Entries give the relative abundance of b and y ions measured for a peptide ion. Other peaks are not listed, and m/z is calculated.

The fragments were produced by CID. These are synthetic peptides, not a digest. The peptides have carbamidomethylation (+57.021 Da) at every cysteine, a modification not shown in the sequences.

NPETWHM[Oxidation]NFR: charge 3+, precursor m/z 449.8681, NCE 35
(568.751;100) "y8^2+"
(617.277;81) "y9^2+"
(504.229;63) "y7^2+"
(360.666;38) "y5^2+"
(583.266;13) "y4"
(212.103;12) "b2"
(436.230;8) "y3"
(442.193;7) "b4"
(341.146;6) "b3"
(453.706;6) "y6^2+"
(383.169;6) "b6^2+"
(292.136;4) "y4^2+"
(322.187;3) "y2"
(175.119;3) "y1"
(513.709;3) "b8^2+"
(587.243;2) "b9^2+"
(720.325;2) "y5"
(456.687;1) "b7^2+"
(765.331;1) "b6"
(628.273;1) "b5"
(1007.452;1) "y7"

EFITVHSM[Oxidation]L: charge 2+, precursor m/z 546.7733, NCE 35
(703.344;100) "y6"
(503.228;80) "y4"
(602.297;50) "y5"
(816.428;24) "y7"
(408.718;22) "y7^2+"
(481.226;17) "b8^2+"
(277.118;11) "b2"
(366.169;10) "y3"
(390.202;7) "b3"
(279.137;4) "y2"
(491.250;3) "b4"
(352.176;3) "y6^2+"
(727.377;2) "b6"
(961.445;2) "b8"
(590.318;1) "b5"
(814.409;1) "b7"
(963.497;1) "y8"
(407.708;1) "b7^2+"
(364.192;1) "b6^2+"
(252.118;1) "y4^2+"

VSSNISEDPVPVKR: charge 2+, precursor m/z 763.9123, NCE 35
(695.456;100) "y6"
(1026.558;37) "y9"
(499.335;29) "y4"
(832.368;25) "b8"
(810.483;15) "y7"
(670.862;12) "y12^2+"
(501.267;10) "b5"
(1028.490;10) "b10"
(1139.642;9) "y10"
(939.526;7) "y8"
(627.346;7) "y11^2+"
(402.282;6) "y3"
(598.404;5) "y5"
(570.325;5) "y10^2+"
(717.341;5) "b7"
(714.378;4) "y13^2+"
(588.299;3) "b6"
(303.214;2) "y2"
(388.183;2) "b4"
(1352.706;2) "b13"
(1253.685;1) "y11"
(470.267;1) "y8^2+"
(1340.717;1) "y12"
(1125.542;1) "b11"
(1224.611;1) "b12"
(929.421;1) "b9"
(1427.749;1) "y13"

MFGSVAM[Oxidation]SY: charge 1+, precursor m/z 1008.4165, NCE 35
(730.308;100) "y7"
(740.311;91) "b7"
(827.343;82) "b8"
(487.186;65) "y4"
(416.149;35) "y3"
(593.275;35) "b6"
(586.254;25) "y5"
(522.238;24) "b5"
(877.376;20) "y8"
(673.286;17) "y6"
(423.170;11) "b4"
(336.138;6) "b3"
(279.116;1) "b2"

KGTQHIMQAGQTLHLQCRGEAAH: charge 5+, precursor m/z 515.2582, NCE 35
(636.637;100) "y17^3+"
(589.778;80) "y10^2+"
(552.289;56) "b5"
(824.902;54) "y15^2+"
(526.769;36) "b10^2+"
(398.710;29) "b7^2+"
(789.384;27) "y14^2+"
(498.258;25) "b9^2+"
(393.521;24) "y10^3+"
(590.798;24) "b11^2+"
(333.190;23) "b6^2+"
(521.248;22) "y9^2+"
(696.844;22) "y12^2+"
(697.023;22) "b18^3+"
(462.740;20) "b8^2+"
(674.332;18) "y18^3+"
(464.898;18) "y12^3+"
(665.373;16) "b6"
(646.320;16) "y11^2+"
(697.864;15) "b13^2+"
(156.077;12) "y1"
(720.018;12) "y19^3+"
(641.322;8) "b12^2+"
(276.648;8) "b5^2+"
(431.216;5) "y11^3+"
(796.387;5) "y21^3+"
(796.413;5) "b7"
(394.201;5) "b11^3+"
(644.989;5) "b17^3+"
(888.932;4) "y16^2+"
(484.215;4) "y5"
(640.316;4) "y6"
(548.959;3) "b15^3+"
(415.230;3) "b4"
(815.394;3) "y22^3+"
(298.151;3) "y3"
(928.405;3) "y8"
(766.394;2) "b14^2+"
(427.194;2) "y4"
(227.114;2) "y2"
(186.124;2) "b2"
(762.704;2) "y20^3+"
(800.347;2) "y7"
(760.873;2) "y13^2+"
(924.472;2) "b8"
(954.452;2) "y17^2+"
(332.508;2) "b9^3+"
(287.171;1) "b3"
(351.515;1) "b10^3+"
(806.402;1) "b22^3+"
(1041.489;1) "y9"
(320.662;1) "y6^2+"
(242.611;1) "y5^2+"
(310.140;1) "y8^3+"
(266.143;1) "b7^3+"
(267.454;1) "y7^3+"
(308.829;1) "b8^3+"
(1178.548;1) "y10"
(1052.531;1) "b10"
(822.936;1) "b15^2+"
(995.509;1) "b9"
(222.462;1) "b6^3+"
(208.119;1) "b4^2+"
(214.100;1) "y4^2+"
(214.110;1) "y6^3+"
(966.980;1) "b17^2+"
(1180.589;1) "b11"
(1073.542;1) "b19^2+"
(1392.680;1) "y12"
(1281.637;1) "b12"
(1291.632;1) "y11"
(1222.587;1) "y22^2+"
(511.265;1) "b14^3+"

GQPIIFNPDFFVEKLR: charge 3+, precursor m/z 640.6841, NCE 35
(867.983;100) "y14^2+"
(762.914;23) "y12^2+"
(706.372;13) "y11^2+"
(819.456;6) "y13^2+"
(509.308;5) "b5"
(186.087;4) "b2"
(396.224;2) "b4"
(396.242;2) "y6^2+"
(632.838;1) "y10^2+"
(469.777;1) "y7^2+"
(656.377;1) "b6"
(938.546;1) "y7"
(283.140;1) "b3"
(527.290;1) "y8^2+"
(575.816;1) "y9^2+"
(416.298;1) "y3"
(770.420;1) "b7"
(288.203;1) "y2"
(545.341;1) "y4"
(791.477;1) "y6"
(1150.625;1) "y9"
(322.708;1) "y5^2+"
(982.499;1) "b9"
(1264.668;1) "y10"
(644.409;1) "y5"
(873.467;1) "b15^2+"
(273.174;1) "y4^2+"
(816.925;1) "b14^2+"
(1053.573;1) "y8"
(1411.737;1) "y11"
(932.012;1) "y15^2+"
(1375.704;1) "b12"

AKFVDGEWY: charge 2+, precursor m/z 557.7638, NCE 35
(933.446;100) "b8"
(368.160;54) "y2"
(446.276;52) "b4"
(747.367;52) "b7"
(915.388;49) "y7"
(669.251;38) "y5"
(182.081;27) "y1"
(467.227;14) "b8^2+"
(200.139;12) "b2"
(347.208;5) "b3"
(768.320;4) "y6"
(618.325;3) "b6"
(374.187;2) "b7^2+"
(497.203;2) "y3"
(561.303;1) "b5"
(522.245;1) "y8^2+"
(1043.483;1) "y8"
(281.155;1) "b5^2+"

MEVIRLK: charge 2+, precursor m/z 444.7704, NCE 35
(628.450;100) "y5"
(261.090;48) "b2"
(629.344;38) "b5"
(529.382;37) "y4"
(757.493;21) "y6"
(416.298;16) "y3"
(360.159;16) "b3"
(742.428;10) "b6"
(314.729;9) "y5^2+"
(379.250;8) "y6^2+"
(315.176;4) "b5^2+"
(260.197;4) "y2"
(147.113;2) "y1"
(473.243;1) "b4"
(371.718;1) "b6^2+"